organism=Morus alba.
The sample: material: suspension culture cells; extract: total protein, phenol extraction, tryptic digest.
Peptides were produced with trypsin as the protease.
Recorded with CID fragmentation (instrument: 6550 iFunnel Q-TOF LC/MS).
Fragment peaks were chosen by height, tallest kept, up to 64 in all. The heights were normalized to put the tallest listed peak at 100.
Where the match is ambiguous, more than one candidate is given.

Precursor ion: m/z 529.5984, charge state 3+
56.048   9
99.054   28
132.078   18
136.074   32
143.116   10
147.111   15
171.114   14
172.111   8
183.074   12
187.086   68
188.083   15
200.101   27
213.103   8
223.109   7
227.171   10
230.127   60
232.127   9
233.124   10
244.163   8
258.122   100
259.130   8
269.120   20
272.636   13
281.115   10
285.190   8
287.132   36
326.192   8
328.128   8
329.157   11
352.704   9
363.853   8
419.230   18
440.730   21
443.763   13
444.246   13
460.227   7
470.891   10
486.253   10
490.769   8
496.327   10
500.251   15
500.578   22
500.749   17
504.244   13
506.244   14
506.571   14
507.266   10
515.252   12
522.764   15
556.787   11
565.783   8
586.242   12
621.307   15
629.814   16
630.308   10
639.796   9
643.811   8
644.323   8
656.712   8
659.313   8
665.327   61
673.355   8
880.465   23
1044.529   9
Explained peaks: 147.111: y1 +K | 880.465: y7 | 440.730: y7^2 | 565.783: y9^2 +SY | 629.814: y10^2 +Q | 665.327: y11^2 +A | 258.122: b2 +AW | 329.157: b3 +A | 556.787: y9-18^2 | 621.307: y10-17^2 | 230.127: a2 | 287.132: int AQS | 136.074: imm Y
Likeliest peptide: AWAQSYPDNK[Carbamyl]HVK
Match probability: 25%
Competing matches: AWAQSYPDNKHVK[Carbamyl], 15%; other, 60%
Positional isomers that this scan does not fully resolve.
Measured neutral mass: 1585.773 Da